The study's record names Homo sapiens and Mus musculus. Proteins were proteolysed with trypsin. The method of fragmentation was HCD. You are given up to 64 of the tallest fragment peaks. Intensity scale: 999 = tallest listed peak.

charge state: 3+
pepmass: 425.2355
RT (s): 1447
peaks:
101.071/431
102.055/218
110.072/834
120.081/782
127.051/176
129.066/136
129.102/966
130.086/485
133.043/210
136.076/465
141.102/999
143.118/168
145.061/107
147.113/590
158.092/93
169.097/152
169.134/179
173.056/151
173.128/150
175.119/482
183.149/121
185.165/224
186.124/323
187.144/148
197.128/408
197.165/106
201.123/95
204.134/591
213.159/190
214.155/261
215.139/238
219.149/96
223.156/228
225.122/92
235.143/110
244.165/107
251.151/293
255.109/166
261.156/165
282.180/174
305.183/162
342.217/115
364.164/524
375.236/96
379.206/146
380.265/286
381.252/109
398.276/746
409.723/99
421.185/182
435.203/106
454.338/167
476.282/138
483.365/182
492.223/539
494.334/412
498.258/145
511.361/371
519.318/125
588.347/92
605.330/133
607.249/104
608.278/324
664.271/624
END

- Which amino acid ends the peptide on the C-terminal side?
  K (lysine).

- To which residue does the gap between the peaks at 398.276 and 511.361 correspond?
  The spacing of 113.085 matches leucine or isoleucine (L/I), whose residue mass is 113.084.

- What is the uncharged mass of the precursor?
  1272.685 Da = 3 × (m/z − 1.00728).

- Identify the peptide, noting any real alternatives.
  (cam)-KLVIVGDGAC(cam)GK
Confidence in the match: highly likely, 85%
Other contenders: K(cam)LVIVGDGAC(cam)GK (less likely, 5%)
Same sequence; the site is what is uncertain.

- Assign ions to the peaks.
  y1-H2O at 129.102, y1-NH3 at 130.086, imm. C(cam) at 133.043, b2-H2O++ at 141.102, y1 at 147.113, b1 at 186.124, y2 at 204.134, b2-NH3 at 282.180, y3 at 364.164, b3-H2O at 380.265, b3-NH3 at 381.252, b3 at 398.276, y4 at 435.203, a4 at 483.365, y5 at 492.223, b4-NH3 at 494.334, b4 at 511.361, y6 at 607.249, y7 at 664.271

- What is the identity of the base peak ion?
  The peak at m/z 141.102 is assigned to b2-H2O++, which represents the first 2 residues (KL), charge 2+ after loss of water.

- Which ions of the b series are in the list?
  b1, b3 and b4.